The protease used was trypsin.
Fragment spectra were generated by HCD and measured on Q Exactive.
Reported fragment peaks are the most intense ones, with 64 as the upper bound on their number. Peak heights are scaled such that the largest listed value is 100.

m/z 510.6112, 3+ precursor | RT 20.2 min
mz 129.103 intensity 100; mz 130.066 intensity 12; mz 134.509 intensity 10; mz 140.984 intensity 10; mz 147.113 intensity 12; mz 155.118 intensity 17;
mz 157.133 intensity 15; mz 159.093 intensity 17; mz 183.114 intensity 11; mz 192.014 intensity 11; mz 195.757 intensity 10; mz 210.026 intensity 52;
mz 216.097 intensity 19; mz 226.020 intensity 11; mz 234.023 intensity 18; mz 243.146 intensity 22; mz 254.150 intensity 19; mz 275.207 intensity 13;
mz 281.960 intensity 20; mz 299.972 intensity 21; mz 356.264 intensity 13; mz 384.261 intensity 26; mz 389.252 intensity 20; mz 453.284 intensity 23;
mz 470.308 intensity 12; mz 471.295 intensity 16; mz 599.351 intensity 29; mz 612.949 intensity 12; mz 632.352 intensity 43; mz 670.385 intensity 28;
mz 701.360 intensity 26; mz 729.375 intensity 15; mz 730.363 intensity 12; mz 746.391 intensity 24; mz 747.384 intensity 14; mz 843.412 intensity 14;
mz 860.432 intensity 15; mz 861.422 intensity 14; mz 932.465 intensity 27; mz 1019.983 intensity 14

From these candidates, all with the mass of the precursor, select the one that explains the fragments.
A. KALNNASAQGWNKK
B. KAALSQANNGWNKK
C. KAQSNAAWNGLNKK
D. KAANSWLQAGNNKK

Select B (KAALSQANNGWNKK). Matched b and y ions by option: 5 for A, 11 for B, 4 for C and 4 for D.

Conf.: very high, 99%
Fragment assignments: y1 = 147.113, y2 = 275.207, y3 = 389.252, y5 = 632.352, y6 = 746.391, y7 = 860.432, y13^2+ = 701.360, b4 = 384.261, b5 = 471.295, b6 = 599.351, b7 = 670.385, y1-H2O = 129.103, y6-NH3 = 729.375, y7-NH3 = 843.412, b2-NH3 = 183.114, b3-NH3 = 254.150, b5-H2O = 453.284, a4 = 356.264, internal SQ = 216.097, internal NK = 243.146, immonium W = 159.093